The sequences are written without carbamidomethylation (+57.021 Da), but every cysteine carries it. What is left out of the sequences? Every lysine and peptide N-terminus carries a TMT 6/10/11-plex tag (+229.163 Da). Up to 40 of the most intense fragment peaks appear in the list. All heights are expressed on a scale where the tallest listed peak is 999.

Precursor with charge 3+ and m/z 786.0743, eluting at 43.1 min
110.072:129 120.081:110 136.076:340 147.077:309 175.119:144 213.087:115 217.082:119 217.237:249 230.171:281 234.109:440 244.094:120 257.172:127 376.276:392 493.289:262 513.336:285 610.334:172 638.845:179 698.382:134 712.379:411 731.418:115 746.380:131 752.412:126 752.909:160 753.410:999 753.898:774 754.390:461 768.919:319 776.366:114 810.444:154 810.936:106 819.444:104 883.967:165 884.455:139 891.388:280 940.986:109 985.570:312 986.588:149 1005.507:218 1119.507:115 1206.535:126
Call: KIDSDSDGFLTENELSQ
Match probability: 99%
Elemental formula: C95[13C]8H164N22[15N]2O38
Calculated monoisotopic mass: 2355.1847 Da
Precursor mass error: +6.9 ppm
Matched intensity: 34%
Cleavages seen: 10 of 16
Source protein: Reticulocalbin-2 (Rcn2, Q62703)
Taxon: Rattus norvegicus
Precursor neutral mass: 2355.201 Da
Ions assigned: 120.08 = imm F | 147.08 = y1 | 217.08 = y2-NH3 | 230.17 = whole tag | 234.11 = y2 | 610.33 = b7 2+ | 638.85 = b8 2+ | 712.38 = b9 2+ | 768.92 = b10 2+ | 810.44 = b11-H2O 2+ | 810.94 = b11-NH3 2+ | 819.44 = b11 2+ | 883.97 = b12 2+ | 940.99 = b13 2+ | 1005.51 = b14 2+

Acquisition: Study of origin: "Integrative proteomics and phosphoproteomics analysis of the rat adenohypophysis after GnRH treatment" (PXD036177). The sample under study is from Rattus norvegicus. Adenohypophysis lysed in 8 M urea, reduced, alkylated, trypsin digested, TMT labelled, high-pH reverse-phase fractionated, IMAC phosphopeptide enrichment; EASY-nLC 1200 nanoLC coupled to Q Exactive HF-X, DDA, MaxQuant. Experimental condition: material: adenohypophysis; multiplexed conditions: negative control and GnRH (gonadorelin) treated. Proteins were digested with trypsin. Fragmentation by HCD.